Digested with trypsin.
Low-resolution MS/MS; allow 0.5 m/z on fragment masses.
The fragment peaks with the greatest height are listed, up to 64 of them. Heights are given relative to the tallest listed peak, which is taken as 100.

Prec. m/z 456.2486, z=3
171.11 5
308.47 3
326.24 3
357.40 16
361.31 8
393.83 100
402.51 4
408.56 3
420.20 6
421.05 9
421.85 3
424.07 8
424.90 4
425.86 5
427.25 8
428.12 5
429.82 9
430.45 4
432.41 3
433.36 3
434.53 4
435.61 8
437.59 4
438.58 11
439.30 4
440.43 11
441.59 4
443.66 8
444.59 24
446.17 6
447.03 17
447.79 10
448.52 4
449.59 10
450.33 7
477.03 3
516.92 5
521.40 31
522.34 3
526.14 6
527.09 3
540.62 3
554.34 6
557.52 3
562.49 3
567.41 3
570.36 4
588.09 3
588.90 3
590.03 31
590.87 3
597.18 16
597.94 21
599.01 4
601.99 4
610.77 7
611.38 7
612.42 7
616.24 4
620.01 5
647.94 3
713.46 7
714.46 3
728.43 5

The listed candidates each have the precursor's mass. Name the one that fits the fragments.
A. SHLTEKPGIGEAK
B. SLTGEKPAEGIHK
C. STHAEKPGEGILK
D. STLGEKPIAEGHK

C fits best. Series b and y, matched ions: 4 for A, 6 for B, 12 for C and 9 for D.

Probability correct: 99%
Annotated peaks:
y7: 713.46
y7(2+): 357.40
y10(2+): 521.40
y11(2+): 590.03
y11(3+): 393.83
y12(3+): 427.25
b3: 326.24
b5: 526.14
b5 isotope: 527.09
y7 isotope: 714.46